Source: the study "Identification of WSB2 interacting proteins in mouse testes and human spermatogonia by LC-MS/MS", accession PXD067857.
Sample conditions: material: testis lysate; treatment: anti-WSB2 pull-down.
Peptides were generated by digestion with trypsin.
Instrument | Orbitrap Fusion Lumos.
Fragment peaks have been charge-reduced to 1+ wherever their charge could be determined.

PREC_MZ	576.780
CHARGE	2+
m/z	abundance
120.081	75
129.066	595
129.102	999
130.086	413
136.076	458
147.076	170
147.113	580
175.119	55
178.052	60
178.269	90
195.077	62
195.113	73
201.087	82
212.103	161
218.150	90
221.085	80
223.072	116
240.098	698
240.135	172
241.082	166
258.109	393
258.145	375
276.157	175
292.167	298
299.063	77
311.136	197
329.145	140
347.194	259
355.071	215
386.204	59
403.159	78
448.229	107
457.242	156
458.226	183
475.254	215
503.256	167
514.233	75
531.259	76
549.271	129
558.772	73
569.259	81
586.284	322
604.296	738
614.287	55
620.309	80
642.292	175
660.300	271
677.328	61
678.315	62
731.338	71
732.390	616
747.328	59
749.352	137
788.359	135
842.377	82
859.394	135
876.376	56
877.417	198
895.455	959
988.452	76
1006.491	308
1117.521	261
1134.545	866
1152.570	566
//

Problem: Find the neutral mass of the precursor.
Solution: Applying (m/z − 1.00728) × 2 yields 1151.545 Da.

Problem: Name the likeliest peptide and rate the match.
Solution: EQYKEQAEK
Probability correct: 99%

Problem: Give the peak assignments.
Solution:
129.102,y_1-H2O
895.455,y_7
604.296,y_5
240.098,b_2-H2O
732.390,y_6
147.113,y_1
136.076,imm(Y)
130.086,y_1-NH3
258.109,b_2
258.145,y_2-H2O
586.284,y_5-H2O
1006.491,y_8-NH3
292.167,int. YK
660.300,b_5-H2O
347.194,y_3
475.254,y_4
877.417,b_7
311.136,int. EQA-H2O
458.226,y_4-NH3
276.157,y_2
503.256,y_8-H2O++
241.082,b_2-NH3
457.242,y_4-H2O
329.145,int. EQA
859.394,b_7-H2O
788.359,b_6-H2O
549.271,b_4
448.229,y_7++
201.087,int. AE
403.159,b_3-H2O
988.452,b_8-H2O
531.259,b_4-H2O
678.315,b_5
386.204,int. KEQ

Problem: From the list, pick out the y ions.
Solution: y1, y2, y3, y4, y5, y6 and y7.

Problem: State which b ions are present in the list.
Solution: b2, b4, b5 and b7.

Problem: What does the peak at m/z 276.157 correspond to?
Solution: Assignment for m/z 276.157: y_2, i.e. the last 2 residues (EK), charge 1+.